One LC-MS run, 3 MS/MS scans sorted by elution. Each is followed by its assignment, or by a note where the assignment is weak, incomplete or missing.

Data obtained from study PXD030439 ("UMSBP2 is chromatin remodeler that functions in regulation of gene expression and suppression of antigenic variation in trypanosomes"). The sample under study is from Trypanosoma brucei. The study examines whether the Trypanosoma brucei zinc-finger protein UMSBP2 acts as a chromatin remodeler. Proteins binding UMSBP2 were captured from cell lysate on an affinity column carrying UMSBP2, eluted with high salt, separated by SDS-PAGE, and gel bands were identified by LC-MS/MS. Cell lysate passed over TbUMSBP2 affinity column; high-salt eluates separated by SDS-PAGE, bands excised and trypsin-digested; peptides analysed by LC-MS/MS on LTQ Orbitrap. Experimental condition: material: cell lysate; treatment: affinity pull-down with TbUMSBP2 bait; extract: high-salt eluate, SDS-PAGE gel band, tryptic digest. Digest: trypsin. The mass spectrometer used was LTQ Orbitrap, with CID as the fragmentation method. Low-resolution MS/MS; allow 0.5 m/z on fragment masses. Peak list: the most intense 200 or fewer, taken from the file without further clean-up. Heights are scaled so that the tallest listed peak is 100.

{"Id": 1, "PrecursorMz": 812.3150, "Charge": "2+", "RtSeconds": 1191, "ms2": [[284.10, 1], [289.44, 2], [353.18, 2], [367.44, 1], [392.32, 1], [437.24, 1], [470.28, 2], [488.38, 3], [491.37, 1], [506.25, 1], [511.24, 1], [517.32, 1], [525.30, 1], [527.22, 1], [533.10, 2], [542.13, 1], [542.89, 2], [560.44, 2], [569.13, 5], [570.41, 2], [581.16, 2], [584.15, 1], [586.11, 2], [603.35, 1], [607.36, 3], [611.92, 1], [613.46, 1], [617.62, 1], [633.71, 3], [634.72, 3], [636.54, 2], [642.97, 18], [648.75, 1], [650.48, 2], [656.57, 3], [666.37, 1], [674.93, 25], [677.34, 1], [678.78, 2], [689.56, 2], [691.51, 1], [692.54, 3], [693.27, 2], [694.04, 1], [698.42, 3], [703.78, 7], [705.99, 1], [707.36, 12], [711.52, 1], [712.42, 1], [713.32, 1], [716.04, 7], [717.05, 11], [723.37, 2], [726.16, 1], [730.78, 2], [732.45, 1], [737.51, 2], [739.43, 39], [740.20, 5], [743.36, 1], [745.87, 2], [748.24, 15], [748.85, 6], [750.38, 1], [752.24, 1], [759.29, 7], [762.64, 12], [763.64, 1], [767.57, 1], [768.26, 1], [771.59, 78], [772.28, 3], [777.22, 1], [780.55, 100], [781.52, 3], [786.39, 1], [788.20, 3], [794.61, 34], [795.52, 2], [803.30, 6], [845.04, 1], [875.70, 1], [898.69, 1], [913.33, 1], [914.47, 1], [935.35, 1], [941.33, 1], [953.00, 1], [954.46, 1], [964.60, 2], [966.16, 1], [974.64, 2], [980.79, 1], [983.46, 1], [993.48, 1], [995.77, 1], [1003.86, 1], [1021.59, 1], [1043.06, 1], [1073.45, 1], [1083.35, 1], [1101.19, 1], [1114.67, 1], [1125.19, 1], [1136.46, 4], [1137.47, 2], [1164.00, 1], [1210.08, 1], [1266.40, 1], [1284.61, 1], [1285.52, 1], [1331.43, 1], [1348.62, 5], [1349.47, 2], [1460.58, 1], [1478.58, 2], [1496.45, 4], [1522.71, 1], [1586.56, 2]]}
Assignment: unknown

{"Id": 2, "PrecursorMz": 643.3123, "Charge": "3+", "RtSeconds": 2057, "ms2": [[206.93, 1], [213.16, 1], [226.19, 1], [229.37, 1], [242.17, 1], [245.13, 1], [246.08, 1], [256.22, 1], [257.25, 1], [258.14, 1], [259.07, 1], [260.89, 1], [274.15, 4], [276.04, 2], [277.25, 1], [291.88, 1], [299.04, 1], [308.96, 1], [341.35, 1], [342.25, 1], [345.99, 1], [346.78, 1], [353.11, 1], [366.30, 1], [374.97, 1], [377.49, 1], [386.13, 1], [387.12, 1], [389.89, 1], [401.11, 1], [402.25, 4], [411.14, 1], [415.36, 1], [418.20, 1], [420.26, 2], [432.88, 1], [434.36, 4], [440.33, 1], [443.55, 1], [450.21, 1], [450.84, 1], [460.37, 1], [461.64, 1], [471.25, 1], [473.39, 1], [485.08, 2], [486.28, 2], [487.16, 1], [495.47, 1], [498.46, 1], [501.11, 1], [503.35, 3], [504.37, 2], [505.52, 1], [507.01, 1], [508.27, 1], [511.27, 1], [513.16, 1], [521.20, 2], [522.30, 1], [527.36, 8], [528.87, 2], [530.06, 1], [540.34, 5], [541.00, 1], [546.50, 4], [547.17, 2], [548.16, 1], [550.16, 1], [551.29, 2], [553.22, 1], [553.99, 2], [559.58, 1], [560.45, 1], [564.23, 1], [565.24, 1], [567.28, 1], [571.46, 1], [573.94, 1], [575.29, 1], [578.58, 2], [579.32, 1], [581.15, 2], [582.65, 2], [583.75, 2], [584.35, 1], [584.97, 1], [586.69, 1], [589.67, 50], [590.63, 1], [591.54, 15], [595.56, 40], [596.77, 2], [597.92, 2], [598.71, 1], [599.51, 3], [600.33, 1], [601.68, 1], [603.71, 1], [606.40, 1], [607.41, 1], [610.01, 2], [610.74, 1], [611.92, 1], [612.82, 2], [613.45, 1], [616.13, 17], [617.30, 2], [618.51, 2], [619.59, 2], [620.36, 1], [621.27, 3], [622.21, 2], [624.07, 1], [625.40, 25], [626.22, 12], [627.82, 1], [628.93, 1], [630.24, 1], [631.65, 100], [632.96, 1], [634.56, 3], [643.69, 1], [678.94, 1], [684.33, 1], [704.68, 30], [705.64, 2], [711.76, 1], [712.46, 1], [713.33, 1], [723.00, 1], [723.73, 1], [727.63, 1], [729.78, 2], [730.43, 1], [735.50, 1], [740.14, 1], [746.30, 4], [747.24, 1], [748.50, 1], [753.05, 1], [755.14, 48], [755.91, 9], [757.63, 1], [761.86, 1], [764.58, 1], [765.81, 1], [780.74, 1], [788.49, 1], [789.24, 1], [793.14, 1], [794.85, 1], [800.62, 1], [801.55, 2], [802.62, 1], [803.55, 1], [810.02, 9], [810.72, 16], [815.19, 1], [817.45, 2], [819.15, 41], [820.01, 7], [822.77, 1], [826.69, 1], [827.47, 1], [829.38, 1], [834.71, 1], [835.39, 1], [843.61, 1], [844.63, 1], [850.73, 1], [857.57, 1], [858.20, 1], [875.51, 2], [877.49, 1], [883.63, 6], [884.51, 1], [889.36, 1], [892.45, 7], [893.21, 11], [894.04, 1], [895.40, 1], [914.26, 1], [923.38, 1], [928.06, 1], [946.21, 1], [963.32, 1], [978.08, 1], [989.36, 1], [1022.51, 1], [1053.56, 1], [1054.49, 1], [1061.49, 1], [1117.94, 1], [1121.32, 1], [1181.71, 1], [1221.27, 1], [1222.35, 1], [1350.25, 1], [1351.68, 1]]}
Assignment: GSFQTILQWC[Carbamidomethyl]QEM[Oxidation]KR 0.95
Molecular formula: C83H130N24O25S2 | Calculated mass: 1926.9080 Da | Error: +3.6 ppm
Peak assignments:
274.15 → b3-18
402.25 → b4-18
434.36 → y6^2
503.35 → b5-18
527.36 → y7^2
546.50 → y12^3
589.67 → y13-18^3 or y13-17^3
591.54 → y8^2
595.56 → y13^3
616.13 → b6-18
634.56 → b6
704.68 → y10^2
755.14 → y11^2
810.02 → y12-18^2
810.72 → y12-17^2
819.15 → y12^2
883.63 → y13-18^2
892.45 → y13^2

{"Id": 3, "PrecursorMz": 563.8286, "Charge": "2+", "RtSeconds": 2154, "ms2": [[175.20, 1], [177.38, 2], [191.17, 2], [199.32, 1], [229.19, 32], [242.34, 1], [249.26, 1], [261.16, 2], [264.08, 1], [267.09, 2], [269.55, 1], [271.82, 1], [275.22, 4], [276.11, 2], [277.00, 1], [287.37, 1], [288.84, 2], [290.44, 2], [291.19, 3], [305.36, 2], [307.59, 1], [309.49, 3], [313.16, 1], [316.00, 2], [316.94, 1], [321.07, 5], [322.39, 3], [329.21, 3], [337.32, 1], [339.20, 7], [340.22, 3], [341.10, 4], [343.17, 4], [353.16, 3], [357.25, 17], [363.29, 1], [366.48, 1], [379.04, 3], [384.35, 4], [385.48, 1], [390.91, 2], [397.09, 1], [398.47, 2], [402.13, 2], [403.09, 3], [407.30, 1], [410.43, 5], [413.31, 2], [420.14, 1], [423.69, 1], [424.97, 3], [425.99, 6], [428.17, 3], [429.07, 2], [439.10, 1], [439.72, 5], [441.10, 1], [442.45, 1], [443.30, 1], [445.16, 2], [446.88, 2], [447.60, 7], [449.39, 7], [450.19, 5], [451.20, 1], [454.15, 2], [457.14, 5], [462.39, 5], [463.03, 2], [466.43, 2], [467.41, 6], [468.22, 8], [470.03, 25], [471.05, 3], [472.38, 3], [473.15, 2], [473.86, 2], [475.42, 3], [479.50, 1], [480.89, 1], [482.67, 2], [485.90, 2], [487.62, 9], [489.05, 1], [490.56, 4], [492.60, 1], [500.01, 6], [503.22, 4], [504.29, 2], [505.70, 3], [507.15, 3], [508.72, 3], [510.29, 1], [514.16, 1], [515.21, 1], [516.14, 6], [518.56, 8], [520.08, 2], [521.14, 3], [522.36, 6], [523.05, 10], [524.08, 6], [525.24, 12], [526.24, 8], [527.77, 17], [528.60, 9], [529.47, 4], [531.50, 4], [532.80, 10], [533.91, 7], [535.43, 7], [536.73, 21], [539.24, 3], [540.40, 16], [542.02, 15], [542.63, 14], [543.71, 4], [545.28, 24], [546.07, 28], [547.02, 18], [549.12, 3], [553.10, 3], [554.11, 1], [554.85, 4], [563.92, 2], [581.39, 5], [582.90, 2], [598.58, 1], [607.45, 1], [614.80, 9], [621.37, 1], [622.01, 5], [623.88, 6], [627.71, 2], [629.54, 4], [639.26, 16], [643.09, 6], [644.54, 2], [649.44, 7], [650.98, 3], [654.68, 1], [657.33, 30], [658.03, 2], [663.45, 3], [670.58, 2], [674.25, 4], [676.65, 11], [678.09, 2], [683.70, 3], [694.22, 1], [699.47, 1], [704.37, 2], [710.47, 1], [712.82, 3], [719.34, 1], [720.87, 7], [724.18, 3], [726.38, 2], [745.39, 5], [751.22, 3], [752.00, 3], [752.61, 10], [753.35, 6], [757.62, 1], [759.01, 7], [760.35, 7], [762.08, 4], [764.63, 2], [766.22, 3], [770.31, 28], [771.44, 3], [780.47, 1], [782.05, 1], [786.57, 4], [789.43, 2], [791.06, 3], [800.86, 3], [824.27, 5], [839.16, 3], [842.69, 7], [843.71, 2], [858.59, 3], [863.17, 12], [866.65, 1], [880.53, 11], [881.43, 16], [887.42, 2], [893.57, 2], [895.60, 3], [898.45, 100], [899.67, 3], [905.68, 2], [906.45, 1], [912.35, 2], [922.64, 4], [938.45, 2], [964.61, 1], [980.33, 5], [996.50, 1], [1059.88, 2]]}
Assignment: no confident match